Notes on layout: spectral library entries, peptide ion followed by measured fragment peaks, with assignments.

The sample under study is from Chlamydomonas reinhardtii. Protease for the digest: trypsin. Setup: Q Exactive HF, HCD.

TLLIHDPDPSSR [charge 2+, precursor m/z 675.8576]
110.072 (I=24) "immonium H"
120.081 (I=16)
129.102 (I=4)
136.076 (I=29)
145.050 (I=4)
147.102 (I=10)
175.119 (I=14) "y1"
187.144 (I=21) "a2"
199.181 (I=5)
215.139 (I=50) "b2"
219.150 (I=4)
249.159 (I=18)
251.150 (I=6) "int. IH"
253.093 (I=27) "int. HD"
277.154 (I=8)
283.140 (I=8)
328.223 (I=36) "b3"
334.179 (I=6)
366.176 (I=10) "int. IHD"
414.218 (I=6)
430.208 (I=6)
436.191 (I=4)
446.236 (I=100) "y4"
455.704 (I=18) "y8++"
465.175 (I=7) "int. HDPD"
479.258 (I=4) "int. LIHD"
512.244 (I=7) "y9++"
529.263 (I=8)
537.732 (I=6)
543.292 (I=4)
592.291 (I=5)
658.313 (I=48) "y6"
693.392 (I=9) "b6"
707.312 (I=6)
773.342 (I=13) "y7"
870.380 (I=10)
910.400 (I=18) "y8"
1023.482 (I=8) "y9"
1074.464 (I=16)
1237.533 (I=4)
Estimated confidence: very strong, 99%

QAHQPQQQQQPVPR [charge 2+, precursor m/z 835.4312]
110.072 (I=28) "immonium H"
127.039 (I=30)
129.102 (I=11)
133.961 (I=5)
145.049 (I=89)
155.093 (I=9)
163.060 (I=48)
175.119 (I=11) "y1"
249.097 (I=9)
266.125 (I=32) "int. HQ"
272.172 (I=20) "y2"
289.093 (I=6)
301.129 (I=11)
319.152 (I=13) "b3-H2O"
320.133 (I=14) "b3-NH3"
325.113 (I=44)
337.161 (I=37) "b3"
354.187 (I=11)
365.158 (I=8)
420.201 (I=5)
442.723 (I=17)
447.209 (I=12) "b4-H2O"
448.193 (I=23) "b4-NH3"
465.220 (I=14) "b4"
468.294 (I=18) "y4"
485.272 (I=8)
586.322 (I=9)
658.848 (I=6) "y11-NH3++"
735.887 (I=10) "y12++"
736.384 (I=12) "y12++ iso1"
817.910 (I=6)
818.398 (I=9) "b7"
826.425 (I=16) "precursor-H2O++"
826.921 (I=20) "precursor-NH3++"
893.470 (I=30)
980.525 (I=6) "y8"
1188.608 (I=6) "y10-NH3"
1205.638 (I=100) "y10"
1333.705 (I=12) "y11"
1334.690 (I=7)
Estimated confidence: very strong, 99%

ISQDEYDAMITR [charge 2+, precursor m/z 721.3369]
101.071 (I=60) "immonium Q"
105.066 (I=20)
129.102 (I=12)
136.076 (I=44) "immonium Y"
173.129 (I=31) "a2"
175.119 (I=34) "y1"
181.061 (I=15)
198.087 (I=12) "int. SQ-H2O"
199.071 (I=12)
201.123 (I=25) "b2"
216.098 (I=41) "int. SQ"
226.082 (I=9)
227.067 (I=13) "int. DE-H2O"
235.144 (I=18)
244.093 (I=20) "int. QD"
245.076 (I=9) "int. DE"
259.140 (I=8) "y2-NH3"
274.187 (I=18)
276.167 (I=39) "y2"
311.171 (I=12) "b3-H2O"
314.097 (I=11)
331.125 (I=29) "int. SQD"
356.108 (I=9)
389.251 (I=32) "y3"
460.168 (I=11) "int. SQDE"
520.291 (I=27) "y4"
591.328 (I=80) "y5"
612.272 (I=31) "y10-H2O++"
706.355 (I=75) "y6"
802.404 (I=8)
869.418 (I=75) "y7"
917.432 (I=8)
980.457 (I=8) "y8-H2O"
998.459 (I=55) "y8"
1113.487 (I=100) "y9"
1181.545 (I=9)
1224.525 (I=18) "y10-NH3"
1241.550 (I=17) "y10"
1310.560 (I=8) "y11-H2O"
1328.579 (I=35) "y11"
Estimated confidence: very strong, 99%

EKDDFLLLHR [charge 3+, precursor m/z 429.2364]
110.072 (I=5) "immonium H"
120.081 (I=8) "immonium F"
129.102 (I=6)
130.065 (I=2)
136.076 (I=4)
149.045 (I=7)
158.092 (I=2) "y1-NH3"
159.091 (I=5)
167.055 (I=21)
168.056 (I=2)
175.119 (I=11) "y1"
199.181 (I=3)
225.043 (I=5)
230.112 (I=2)
240.135 (I=2) "b2-H2O"
244.165 (I=6)
251.150 (I=2)
288.148 (I=2)
288.203 (I=7)
295.151 (I=2) "y2-NH3"
298.096 (I=2)
304.178 (I=3)
312.178 (I=7) "y2"
341.018 (I=6)
342.017 (I=2)
342.997 (I=3)
359.028 (I=100)
374.212 (I=2)
378.129 (I=2) "int. DDF"
379.157 (I=2)
397.164 (I=6)
425.262 (I=12) "y3"
458.251 (I=2)
470.188 (I=3) "b4-H2O"
475.276 (I=2)
538.345 (I=10) "y4"
586.312 (I=3)
588.310 (I=3)
617.243 (I=2)
651.428 (I=2) "y5"
Estimated confidence: very strong, 99%